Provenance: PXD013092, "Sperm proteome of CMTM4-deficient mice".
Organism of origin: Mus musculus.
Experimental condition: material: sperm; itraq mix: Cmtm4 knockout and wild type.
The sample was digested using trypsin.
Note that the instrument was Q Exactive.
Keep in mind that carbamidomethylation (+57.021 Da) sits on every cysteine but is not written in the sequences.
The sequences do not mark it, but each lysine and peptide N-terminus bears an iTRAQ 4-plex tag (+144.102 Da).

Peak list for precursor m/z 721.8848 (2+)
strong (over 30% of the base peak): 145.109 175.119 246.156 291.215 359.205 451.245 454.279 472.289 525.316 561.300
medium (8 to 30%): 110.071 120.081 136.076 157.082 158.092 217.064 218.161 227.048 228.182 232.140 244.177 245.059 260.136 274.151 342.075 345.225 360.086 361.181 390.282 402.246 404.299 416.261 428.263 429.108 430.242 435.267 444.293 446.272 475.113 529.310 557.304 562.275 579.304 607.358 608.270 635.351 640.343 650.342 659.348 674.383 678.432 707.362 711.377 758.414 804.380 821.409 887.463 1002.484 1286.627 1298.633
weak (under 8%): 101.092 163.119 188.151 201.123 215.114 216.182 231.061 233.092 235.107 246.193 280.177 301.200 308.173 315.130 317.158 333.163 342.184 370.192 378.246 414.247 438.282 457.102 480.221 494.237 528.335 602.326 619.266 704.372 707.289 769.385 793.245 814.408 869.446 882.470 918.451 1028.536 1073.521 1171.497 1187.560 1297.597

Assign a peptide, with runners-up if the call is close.
TVTDLEN(deam)AYK
Posterior probability: 0.99

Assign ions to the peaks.
- 136.076: imm Y
- 145.109: tag ion
- 218.161: a1
- 246.156: b1
- 291.215: y1
- 345.225: b2
- 428.263: b3-H2O
- 446.272: b3
- 454.279: y2
- 525.316: y3
- 561.300: b4
- 640.343: y4
- 674.383: b5
- 769.385: y5
- 882.470: y6
- 918.451: b7

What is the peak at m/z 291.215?
m/z 291.215 is labelled y1, which refers to the last residue (K), charge 1+.

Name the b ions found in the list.
b1, b2, b3, b4, b5 and b7.

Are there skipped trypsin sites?
Zero.

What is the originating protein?
Beta-hexosaminidase subunit beta (Hexb, P20060), residues 497 to 506.